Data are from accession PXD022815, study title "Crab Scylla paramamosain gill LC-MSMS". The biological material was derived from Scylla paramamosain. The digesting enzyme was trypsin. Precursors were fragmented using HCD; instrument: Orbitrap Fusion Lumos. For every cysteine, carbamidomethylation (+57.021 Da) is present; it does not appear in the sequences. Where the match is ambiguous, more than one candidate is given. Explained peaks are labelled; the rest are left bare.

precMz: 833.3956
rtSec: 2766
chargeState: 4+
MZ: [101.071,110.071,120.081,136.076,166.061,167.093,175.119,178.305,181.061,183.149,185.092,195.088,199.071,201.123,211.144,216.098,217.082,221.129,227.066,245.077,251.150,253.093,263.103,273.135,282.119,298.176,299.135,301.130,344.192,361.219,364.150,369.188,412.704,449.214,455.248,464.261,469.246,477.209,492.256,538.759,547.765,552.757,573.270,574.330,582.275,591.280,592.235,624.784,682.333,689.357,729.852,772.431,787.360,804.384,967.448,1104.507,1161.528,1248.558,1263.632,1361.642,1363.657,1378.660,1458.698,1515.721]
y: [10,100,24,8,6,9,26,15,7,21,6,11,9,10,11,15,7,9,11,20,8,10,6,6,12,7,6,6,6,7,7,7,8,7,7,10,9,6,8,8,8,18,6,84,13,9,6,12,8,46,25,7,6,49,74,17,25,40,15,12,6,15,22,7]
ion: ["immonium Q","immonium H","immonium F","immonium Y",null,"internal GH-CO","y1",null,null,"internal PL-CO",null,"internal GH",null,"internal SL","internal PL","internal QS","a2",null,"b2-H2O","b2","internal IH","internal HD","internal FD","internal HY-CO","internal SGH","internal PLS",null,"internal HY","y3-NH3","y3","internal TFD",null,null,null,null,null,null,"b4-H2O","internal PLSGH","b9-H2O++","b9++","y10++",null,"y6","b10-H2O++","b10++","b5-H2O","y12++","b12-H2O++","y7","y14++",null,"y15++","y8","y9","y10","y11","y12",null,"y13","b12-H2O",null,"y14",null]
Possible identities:
#1 EDIHDSRLQSLSQTFDPLSGHYDDGGVSVR (99%)
Chemical formula: C141H216N42O52 | Theoretical neutral mass: 3329.5549 Da | Error: -0.5 ppm | Share of listed intensity explained: 85% | Backbone bonds with an ion: 15 of 29 | Protein match: Tyrosinase copper-binding domain-containing protein (O3P69_015327, A0AAW0T520) | Organism: Scylla paramamosain | Precursor neutral mass: 3329.553 Da | Peptide ends: one end was not made by the enzyme